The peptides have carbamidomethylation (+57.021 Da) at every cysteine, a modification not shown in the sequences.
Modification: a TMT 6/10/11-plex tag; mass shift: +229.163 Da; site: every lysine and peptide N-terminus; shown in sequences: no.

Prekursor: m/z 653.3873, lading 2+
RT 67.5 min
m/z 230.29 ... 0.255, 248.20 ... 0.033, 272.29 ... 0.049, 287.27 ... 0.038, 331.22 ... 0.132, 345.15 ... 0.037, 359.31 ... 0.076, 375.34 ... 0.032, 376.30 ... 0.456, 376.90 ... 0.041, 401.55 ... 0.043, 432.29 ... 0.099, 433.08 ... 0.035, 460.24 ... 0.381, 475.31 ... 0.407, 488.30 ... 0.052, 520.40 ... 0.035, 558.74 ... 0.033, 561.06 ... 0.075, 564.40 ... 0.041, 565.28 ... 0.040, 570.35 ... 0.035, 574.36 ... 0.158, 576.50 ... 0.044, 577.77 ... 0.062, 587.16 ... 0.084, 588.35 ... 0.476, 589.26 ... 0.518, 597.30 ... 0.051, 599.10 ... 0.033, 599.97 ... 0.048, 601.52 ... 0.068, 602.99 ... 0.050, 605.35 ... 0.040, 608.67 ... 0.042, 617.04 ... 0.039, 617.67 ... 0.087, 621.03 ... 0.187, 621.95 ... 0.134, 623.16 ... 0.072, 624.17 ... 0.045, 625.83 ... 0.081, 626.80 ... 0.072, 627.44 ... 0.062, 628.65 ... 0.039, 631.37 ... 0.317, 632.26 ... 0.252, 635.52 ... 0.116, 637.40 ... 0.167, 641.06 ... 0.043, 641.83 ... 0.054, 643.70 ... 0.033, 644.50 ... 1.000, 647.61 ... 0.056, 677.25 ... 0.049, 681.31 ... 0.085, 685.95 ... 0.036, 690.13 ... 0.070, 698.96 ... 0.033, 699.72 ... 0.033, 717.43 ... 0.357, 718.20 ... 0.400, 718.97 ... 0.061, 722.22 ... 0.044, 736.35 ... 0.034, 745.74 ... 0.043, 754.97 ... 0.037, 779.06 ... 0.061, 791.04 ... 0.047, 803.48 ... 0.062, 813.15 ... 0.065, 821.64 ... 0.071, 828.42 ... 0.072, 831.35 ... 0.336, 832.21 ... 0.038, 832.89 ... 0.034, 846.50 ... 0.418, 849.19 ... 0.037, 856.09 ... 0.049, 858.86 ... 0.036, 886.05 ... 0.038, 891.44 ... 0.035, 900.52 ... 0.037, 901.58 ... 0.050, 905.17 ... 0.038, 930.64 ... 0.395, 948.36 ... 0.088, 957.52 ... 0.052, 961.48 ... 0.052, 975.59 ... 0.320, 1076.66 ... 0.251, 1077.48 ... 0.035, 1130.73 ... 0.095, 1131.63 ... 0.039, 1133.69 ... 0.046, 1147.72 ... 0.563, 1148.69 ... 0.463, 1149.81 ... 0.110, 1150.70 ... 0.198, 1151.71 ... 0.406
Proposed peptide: TEEEIVK
Confidence in the match: 0.99
Mods: only the fixed ones
Chemical formula: C52[13C]8H102N10[15N]2O19
Theoretical neutral mass: 1304.7593 Da
Mass error: +0.6 ppm
Matched intensity: 42%
Species: Paratrimastix pyriformis
Observed mass: 1304.760 Da
Stretches of unproven order: none
Peak identities: b1 331.22; y1 376.30; a2 432.29; b2 460.24; y2 475.31; y3-H2O 570.35; y3 588.35; b3 589.26; precursor-H2O++ 644.50; y4 717.43; b4 718.20; b5 831.35; b5 iso1 832.21; y5 846.50; y6-H2O 957.52; y6 975.59

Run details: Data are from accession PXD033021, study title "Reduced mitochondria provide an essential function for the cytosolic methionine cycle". Species sampled: Paratrimastix pyriformis. Sample details: material: cells; tmt channels: differential centrifugation subcellular fractions (LOPIT). The enzyme used for digestion was trypsin. The instrument in this experiment was Orbitrap Fusion; ions were fragmented by CID. Fragment m/z values are accurate only to about 0.5.